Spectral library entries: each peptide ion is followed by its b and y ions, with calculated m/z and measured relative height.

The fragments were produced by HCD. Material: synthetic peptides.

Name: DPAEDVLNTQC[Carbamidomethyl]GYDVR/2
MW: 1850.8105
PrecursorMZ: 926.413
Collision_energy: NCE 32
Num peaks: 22
175.119 20 y1
213.087 38 b2
274.187 100 y2
284.124 52 b3
389.214 11 y3
413.167 54 b4
528.194 63 b5
552.278 4 y4
609.299 13 y5
627.262 55 b6
740.346 17 b7
769.330 26 y6
854.389 3 b8
897.388 22 y7
955.437 2 b9
998.436 35 y8
1112.479 75 y9
1225.563 69 y10
1324.631 20 y11
1439.658 30 y12
1568.701 19 y13
1639.738 5 y14

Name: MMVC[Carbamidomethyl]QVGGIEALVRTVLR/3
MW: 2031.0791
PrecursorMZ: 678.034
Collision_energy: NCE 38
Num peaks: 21
175.119 30 y1
263.088 50 b2
288.203 4 y2
362.157 10 b3
387.271 1 y3
464.309 20 y8++
488.319 6 y4
522.187 2 b4
528.830 5 y9++
585.372 4 y10++
613.883 14 y11++
642.393 100 y12++
650.246 1 b5
691.928 60 y13++
755.957 47 y14++
835.972 85 y15++
885.506 48 y16++
927.610 3 y8
951.027 9 y17++
1226.758 2 y11
1283.779 3 y12

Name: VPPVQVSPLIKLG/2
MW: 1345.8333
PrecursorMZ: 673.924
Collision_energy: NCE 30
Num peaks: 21
189.123 6 y2
197.128 47 b2
294.181 10 b3
317.218 31 y3
393.250 6 b4
430.302 4 y4
521.308 12 b5
575.863 7 y11++
620.377 8 b6
624.390 100 y12++
636.408 4 b12++
640.439 11 y6
707.409 5 b7
727.471 8 y7
826.540 4 y8
917.545 10 b9
954.598 7 y9
1030.630 16 b10
1053.667 3 y10
1150.719 54 y11
1247.772 2 y12